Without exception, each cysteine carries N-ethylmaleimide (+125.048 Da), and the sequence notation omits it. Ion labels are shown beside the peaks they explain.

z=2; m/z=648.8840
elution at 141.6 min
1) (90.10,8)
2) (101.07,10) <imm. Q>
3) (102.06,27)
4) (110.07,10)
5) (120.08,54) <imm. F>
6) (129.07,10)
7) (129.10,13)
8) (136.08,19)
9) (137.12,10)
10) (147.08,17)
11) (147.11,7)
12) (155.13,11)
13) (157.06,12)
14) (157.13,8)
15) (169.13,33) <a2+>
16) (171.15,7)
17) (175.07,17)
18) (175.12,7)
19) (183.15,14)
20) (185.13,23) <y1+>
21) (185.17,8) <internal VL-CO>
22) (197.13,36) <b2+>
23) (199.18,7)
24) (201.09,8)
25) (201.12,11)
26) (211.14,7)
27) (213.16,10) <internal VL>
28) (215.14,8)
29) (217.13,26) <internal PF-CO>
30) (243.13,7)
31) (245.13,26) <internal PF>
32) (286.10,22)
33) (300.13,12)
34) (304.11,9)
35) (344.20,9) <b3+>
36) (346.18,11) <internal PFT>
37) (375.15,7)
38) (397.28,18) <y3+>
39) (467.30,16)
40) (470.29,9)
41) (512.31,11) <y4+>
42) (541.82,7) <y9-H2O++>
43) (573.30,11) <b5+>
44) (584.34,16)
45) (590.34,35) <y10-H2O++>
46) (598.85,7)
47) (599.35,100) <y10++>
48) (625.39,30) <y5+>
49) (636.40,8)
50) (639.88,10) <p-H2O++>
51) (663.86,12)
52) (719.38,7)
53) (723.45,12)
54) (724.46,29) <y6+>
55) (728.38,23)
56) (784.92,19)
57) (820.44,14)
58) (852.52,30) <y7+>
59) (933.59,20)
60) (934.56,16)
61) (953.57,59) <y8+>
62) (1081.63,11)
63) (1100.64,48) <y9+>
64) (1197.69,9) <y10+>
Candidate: VPFTQVLDLVR(+10), 0.99
Explained intensity: 57%
Backbone bonds with an ion: 9 of 10
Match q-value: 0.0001
Taxon: Drosophila melanogaster
Residues the ladder does not order: L9-V10

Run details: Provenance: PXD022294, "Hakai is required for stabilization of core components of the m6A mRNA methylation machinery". Sample species: Drosophila melanogaster. Peptides were produced with trypsin as the protease. Setup: Q Exactive Plus, HCD.